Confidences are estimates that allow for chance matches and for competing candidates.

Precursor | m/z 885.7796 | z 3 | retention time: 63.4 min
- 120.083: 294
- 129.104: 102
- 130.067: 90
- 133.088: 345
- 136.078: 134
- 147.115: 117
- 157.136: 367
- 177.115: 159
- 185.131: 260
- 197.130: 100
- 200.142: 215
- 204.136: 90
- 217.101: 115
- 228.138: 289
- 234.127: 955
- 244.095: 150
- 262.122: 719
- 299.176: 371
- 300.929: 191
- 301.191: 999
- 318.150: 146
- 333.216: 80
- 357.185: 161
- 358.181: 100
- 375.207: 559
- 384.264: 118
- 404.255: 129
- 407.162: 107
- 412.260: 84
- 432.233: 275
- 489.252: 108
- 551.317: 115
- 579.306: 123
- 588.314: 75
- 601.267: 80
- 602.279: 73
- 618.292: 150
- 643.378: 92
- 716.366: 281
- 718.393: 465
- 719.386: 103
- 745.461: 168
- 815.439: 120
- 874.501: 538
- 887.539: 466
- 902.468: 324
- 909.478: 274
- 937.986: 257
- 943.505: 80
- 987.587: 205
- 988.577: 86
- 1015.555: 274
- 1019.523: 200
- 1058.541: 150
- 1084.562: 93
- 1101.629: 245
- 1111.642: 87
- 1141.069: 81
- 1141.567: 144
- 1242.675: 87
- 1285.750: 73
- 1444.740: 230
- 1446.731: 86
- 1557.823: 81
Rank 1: NFLNEYGPYLSDNILSVHFMPGK - confident
Calculated mass: 2654.2839 Da; Bonds covered: 18 of 22; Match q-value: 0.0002; Neutral mass: 2654.317 Da
What each peak is: 120.083 = immonium F, 129.104 = y1-H2O, 136.078 = immonium Y, 147.115 = y1, 200.142 = int(LN-CO), 204.136 = y2, 228.138 = int(LN), 234.127 = a2, 244.095 = int(NE), 262.122 = b2, 301.191 = y3, 318.150 = int(YGP), 358.181 = b3-NH3, 375.207 = b3, 407.162 = int(NEY), 432.233 = y4, 489.252 = b4, 579.306 = y5, 601.267 = b5-NH3, 618.292 = b5, 716.366 = y6, 815.439 = y7, 902.468 = y8, 909.478 = y16^2+, 937.986 = y17^2+, 1015.555 = y9, 1019.523 = y18^2+, 1141.069 = y20^2+, 1141.567 = y20^2+ iso1, 1242.675 = y11, 1444.740 = y13, 1557.823 = y14

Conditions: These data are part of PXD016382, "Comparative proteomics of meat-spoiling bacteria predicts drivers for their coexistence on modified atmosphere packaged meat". Sample details: material: bacterial cells; medium: meat simulation medium; time: exponential growth phase. The digest was prepared with trypsin. The instrument in this experiment was Q Exactive HF-X; ions were fragmented by HCD.